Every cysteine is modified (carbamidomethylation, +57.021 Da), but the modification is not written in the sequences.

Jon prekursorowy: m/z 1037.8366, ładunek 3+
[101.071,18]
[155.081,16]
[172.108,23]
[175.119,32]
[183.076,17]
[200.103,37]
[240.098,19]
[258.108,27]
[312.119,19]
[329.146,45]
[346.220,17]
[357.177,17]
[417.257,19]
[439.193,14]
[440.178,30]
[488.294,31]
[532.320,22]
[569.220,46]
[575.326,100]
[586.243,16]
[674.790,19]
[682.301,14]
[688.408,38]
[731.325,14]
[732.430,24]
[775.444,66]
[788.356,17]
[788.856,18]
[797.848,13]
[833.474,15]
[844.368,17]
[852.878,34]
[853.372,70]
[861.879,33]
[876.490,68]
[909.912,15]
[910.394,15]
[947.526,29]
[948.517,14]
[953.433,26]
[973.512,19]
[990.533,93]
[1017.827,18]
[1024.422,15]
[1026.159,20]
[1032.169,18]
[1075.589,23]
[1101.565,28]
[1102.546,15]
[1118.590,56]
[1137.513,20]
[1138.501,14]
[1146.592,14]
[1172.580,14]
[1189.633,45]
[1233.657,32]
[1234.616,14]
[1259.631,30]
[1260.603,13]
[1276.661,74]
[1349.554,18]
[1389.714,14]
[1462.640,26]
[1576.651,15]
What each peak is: y1 = 175.119; y2 = 346.220; y3 = 417.257; y4 = 488.294; y5 = 575.326; y6 = 688.408; y7 = 775.444; y8 = 876.490; y9 = 990.533; y10 = 1118.590; y11 = 1189.633; y12 = 1276.661; b2 = 200.103; b3 = 329.146; b5 = 586.243; b15 2+ = 861.879; y9-NH3 = 973.512; y10-NH3 = 1101.565; y12-NH3 = 1259.631; b2-NH3 = 183.076; b3-NH3 = 312.119; b4-H2O = 439.193; b4-NH3 = 440.178; b5-NH3 = 569.220; b6-NH3 = 682.301; b12-NH3 = 1349.554; b12-H2O 2+ = 674.790; b13-NH3 = 1462.640; b14-H2O 2+ = 788.356; b15-H2O 2+ = 852.878; b15-NH3 2+ = 853.372; b16-NH3 2+ = 909.912; b17-NH3 2+ = 953.433; a1 = 101.071; a2 = 172.108; prec-NH3 3+ = 1032.169; int(EQ-H2O) = 240.098; int(EQ) = 258.108; int(LNE) = 357.177; b14-H2O 2+ M+1 = 788.856
Peptide call: QAEQELSDAHEQLNELSAQNTSISAAK(+43.01)R (90%)
Chemical formula: C126H207N41O51
Precursor error: +0.5 ppm
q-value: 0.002
From protein: Myosin heavy chain, muscle (ANN_16030, A0ABQ8SHU0)
Protein positions: 2385-2412

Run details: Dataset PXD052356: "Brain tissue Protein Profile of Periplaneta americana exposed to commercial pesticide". Source species: Periplaneta americana. The sample: material: brain tissue; treatment: commercial pesticide (Laxman Rekha). Proteins were subjected to digestion with trypsin. For these measurements the instrument was Q Exactive and fragmentation was done by HCD.